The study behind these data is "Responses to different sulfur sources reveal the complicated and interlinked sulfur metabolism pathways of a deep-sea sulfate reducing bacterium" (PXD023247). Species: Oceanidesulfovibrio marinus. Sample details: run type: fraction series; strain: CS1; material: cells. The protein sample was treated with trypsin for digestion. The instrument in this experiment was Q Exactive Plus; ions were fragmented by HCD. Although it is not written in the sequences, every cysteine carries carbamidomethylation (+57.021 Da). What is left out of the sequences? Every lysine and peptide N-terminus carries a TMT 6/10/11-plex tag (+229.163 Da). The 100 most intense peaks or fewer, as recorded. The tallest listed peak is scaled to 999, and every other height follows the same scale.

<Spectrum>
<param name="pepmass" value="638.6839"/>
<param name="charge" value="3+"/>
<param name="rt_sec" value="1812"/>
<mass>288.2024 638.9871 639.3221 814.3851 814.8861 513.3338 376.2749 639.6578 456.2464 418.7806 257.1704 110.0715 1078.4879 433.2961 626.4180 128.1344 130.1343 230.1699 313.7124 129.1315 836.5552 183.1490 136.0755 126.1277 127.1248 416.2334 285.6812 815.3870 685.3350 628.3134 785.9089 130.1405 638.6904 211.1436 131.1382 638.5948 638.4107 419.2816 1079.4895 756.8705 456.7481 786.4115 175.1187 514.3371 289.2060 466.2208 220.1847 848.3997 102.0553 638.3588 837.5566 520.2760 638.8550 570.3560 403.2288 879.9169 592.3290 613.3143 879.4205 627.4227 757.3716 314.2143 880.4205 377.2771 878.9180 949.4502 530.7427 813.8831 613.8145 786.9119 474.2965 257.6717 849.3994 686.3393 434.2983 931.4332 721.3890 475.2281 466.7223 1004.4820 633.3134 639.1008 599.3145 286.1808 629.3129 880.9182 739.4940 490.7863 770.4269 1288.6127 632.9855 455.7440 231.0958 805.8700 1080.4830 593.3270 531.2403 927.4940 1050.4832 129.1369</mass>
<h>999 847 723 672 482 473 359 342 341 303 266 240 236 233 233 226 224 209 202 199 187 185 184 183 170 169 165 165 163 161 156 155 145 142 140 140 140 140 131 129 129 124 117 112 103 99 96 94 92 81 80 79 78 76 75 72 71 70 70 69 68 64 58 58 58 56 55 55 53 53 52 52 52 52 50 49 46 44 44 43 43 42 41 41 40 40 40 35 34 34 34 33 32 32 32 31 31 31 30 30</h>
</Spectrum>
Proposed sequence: GEPN(+0.98)GYTEPILHK (prob. 0.98)
Modifications: deamidation on N4
Chemical formula: C81[13C]8H138N18[15N]2O26
Theoretical neutral mass: 1913.0300 Da
Precursor mass error: -0.1 ppm
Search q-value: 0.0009
From protein: Malate synthase G (glcB, A0ABX6NK01)
Residues: 703-715
Organism: Oceanidesulfovibrio marinus
Observed mass: 1913.030 Da
Labelled peaks: 102.0553 immonium E; 110.0715 immonium H; 126.1277 tag reporter; 127.1248 tag reporter; 128.1344 tag reporter; 129.1315 tag reporter; 129.1369 tag reporter; 130.1343 tag reporter; 130.1405 tag reporter; 131.1382 tag reporter; 136.0755 immonium Y; 230.1699 tag ion; 257.1704 y(2)²⁺; 257.6717 y(2)²⁺ isotope; 313.7124 y(3)²⁺; 314.2143 y(3)²⁺ isotope; 376.2749 y(1); 377.2771 y(1) isotope; 416.2334 b(2); 418.7806 y(5)²⁺; 419.2816 y(5)²⁺ isotope; 474.2965 y(6)-H2O²⁺; 513.3338 y(2); 514.3371 y(2) isotope; 626.4180 y(3); 627.4227 y(3) isotope; 628.3134 b(4); 629.3129 b(4) isotope; 685.3350 b(5); 686.3393 b(5) isotope; 739.4940 y(4); 836.5552 y(5); 837.5566 y(5) isotope; 848.3997 b(6); 849.3994 b(6) isotope; 931.4332 b(7)-H2O; 949.4502 b(7); 1078.4879 b(8); 1079.4895 b(8) isotope; 1288.6127 b(10)